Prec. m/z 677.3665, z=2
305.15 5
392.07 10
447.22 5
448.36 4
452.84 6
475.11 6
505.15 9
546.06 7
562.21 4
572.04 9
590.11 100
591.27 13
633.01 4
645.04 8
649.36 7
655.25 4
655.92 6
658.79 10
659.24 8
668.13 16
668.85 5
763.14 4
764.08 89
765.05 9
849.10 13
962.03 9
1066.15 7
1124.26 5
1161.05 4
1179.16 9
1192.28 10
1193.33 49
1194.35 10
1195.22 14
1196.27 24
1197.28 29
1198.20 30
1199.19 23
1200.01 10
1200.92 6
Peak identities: 590.11 [y6]; 849.10 [y9 +GSD]; 962.03 [y10 +L]; 392.07 [b1 +[+304.2071]-S]; 505.15 [b2 +L]; 562.21 [b3 +G]; 649.36 [b4 +S]; 764.08 [b5 +D]; 1066.15 [b9]; 1179.16 [b10 +I]; 572.04 [y6-H2O]; 668.13 [precursor-H2O++]; 591.27 [y6 iso1]; 765.05 [b5 iso1]
Candidate peptides:
1. [+304.2071]-SLGSDTGGSIR (99%)
Mods: a TMTpro tag on the N-terminus | Molecular formula: C49[13C]7H97N15[15N]2O21 | Error: -2.7 ppm | Bond coverage: 7 of 10 | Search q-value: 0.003 | Measured neutral mass: 1352.718 Da | Specificity: one end was not made by the enzyme | Order not fixed by the main ion series: T6-S9

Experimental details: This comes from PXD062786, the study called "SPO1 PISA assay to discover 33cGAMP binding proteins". The sample was obtained from Bacillus phage SPO1. Conditions of this sample: material: phage-infected cell lysate; extract: soluble protein after heat treatment (PISA); multiplexed conditions: buffer control, 3′3′-cGAMP 200 µM, 3′3′-cGG 200 µM; heat gradient 48–58 °C. Protease: trypsin. Fragmentation by CID; spectra measured on Orbitrap Eclipse. The fragment scans are low resolution (about ±0.5 m/z).